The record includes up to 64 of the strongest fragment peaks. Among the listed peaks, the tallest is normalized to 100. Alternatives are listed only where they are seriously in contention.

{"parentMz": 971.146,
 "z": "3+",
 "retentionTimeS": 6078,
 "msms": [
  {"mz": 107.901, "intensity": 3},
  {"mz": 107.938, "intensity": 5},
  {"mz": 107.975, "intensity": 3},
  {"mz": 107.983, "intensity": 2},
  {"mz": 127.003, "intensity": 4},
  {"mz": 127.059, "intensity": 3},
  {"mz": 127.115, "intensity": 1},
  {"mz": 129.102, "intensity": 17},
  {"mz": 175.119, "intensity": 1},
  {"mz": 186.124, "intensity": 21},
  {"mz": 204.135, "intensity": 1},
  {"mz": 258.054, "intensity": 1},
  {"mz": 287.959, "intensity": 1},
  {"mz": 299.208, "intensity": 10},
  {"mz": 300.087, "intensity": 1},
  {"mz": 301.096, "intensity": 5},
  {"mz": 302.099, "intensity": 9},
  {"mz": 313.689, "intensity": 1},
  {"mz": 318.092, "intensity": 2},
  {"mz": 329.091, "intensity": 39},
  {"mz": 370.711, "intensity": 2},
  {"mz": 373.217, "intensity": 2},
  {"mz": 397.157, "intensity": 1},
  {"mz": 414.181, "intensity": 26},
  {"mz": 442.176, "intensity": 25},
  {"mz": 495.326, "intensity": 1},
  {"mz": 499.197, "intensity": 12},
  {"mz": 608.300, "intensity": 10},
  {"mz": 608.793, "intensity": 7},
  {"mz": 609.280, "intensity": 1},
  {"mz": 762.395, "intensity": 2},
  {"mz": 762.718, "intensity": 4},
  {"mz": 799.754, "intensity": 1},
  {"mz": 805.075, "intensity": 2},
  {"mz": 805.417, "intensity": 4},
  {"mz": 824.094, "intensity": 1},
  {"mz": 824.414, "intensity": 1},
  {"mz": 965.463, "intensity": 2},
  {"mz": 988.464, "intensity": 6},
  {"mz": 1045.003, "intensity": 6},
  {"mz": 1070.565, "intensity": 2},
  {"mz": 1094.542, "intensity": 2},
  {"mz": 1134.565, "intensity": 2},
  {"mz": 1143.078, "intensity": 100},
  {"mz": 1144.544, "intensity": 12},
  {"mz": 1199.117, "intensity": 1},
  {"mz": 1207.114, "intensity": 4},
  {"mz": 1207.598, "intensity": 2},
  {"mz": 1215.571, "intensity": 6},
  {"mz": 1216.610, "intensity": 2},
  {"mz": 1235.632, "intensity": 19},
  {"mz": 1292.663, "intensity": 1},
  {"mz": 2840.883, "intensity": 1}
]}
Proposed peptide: C[+57.0215]N[-17.0265]AIGKPVITATQMLDSMQENPRPTR
Posterior probability: 0.75
What each peak is: [(175.119, "y1"), (373.217, "y3"), (313.689, "y5(2+)"), (370.711, "y6(2+)"), (1215.571, "y10"), (608.300, "y10(2+)"), (988.464, "y17(2+)"), (1045.003, "y18(2+)"), (1094.542, "y19(2+)"), (1143.078, "y20(2+)"), (1207.114, "y21(2+)"), (1235.632, "y22(2+)"), (258.054, "b2"), (329.091, "b3"), (442.176, "b4"), (499.197, "b5"), (1134.565, "y20-NH3(2+)"), (609.280, "b6-H2O"), (301.096, "a3"), (414.181, "a4"), (965.463, "precursor-NH3(3+)"), (186.124, "internal GK"), (299.208, "internal IGK")]

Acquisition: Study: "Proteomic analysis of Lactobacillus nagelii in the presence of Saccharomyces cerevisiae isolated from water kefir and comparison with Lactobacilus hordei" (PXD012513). Experimental condition: organism: Liquorilactobacillus hordei; strain: TMW 1.1822; material: whole culture cells; treatment: none (single culture); time: 10 hour; medium: water kefir medium. Proteolytic enzyme: trypsin. Run on Q Exactive HF, fragmented with HCD.